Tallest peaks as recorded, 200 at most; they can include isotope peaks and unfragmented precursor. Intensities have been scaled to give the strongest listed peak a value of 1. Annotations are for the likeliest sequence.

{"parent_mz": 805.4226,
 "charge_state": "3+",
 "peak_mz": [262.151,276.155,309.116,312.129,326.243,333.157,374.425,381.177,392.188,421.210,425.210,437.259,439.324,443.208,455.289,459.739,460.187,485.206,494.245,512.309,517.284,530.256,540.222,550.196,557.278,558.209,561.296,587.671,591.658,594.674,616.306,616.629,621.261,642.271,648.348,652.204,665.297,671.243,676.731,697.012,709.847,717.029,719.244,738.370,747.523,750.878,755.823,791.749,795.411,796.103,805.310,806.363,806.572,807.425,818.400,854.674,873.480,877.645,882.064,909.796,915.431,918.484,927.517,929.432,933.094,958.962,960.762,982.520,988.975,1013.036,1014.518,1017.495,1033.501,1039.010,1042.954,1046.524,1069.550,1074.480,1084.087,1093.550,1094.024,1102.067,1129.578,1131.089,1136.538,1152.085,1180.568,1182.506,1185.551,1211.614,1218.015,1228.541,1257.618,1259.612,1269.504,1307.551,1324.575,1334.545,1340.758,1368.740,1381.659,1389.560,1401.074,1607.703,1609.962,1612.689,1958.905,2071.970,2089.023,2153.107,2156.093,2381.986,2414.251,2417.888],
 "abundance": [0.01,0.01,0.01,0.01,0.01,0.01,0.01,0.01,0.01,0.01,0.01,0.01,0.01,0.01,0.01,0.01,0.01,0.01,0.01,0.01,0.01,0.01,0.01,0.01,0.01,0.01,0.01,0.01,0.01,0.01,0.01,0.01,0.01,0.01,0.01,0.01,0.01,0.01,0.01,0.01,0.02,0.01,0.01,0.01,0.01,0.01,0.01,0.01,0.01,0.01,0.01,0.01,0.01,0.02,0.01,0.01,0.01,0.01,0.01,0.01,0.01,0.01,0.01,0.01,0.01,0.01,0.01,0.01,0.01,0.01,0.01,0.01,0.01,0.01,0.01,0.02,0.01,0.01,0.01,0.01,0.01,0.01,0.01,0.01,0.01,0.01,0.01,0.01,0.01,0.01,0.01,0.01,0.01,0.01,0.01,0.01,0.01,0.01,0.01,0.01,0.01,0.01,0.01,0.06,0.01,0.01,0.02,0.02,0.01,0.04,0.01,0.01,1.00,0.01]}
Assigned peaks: 262.151 y2+; 561.296 y5+; 1046.524 y9+; 709.847 y12++; 2089.023 y18+; 697.012 y18+++; 326.243 b3+; 439.324 b4+; 1368.740 b12+; 2153.107 b19+; 915.431 y16-NH3++; 1958.905 y17-NH3+; 2071.970 y18-NH3+; 918.484 b16-H2O++; 2414.251 parent+
Shortlist: {"LVILEGELERSEERAEVAESR": "60%"}

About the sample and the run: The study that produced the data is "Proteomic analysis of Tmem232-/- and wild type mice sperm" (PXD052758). This one is from Mus musculus. Recorded for this sample: material: sperm from caudal epididymis; time: 8 weeks old; multiplexed genotypes: Tmem232 knockout and wild type. Digestion of the proteins employed trypsin. Measurements were performed with timsTOF Pro as the instrument. Note that fragments of known charge are reported as if singly charged.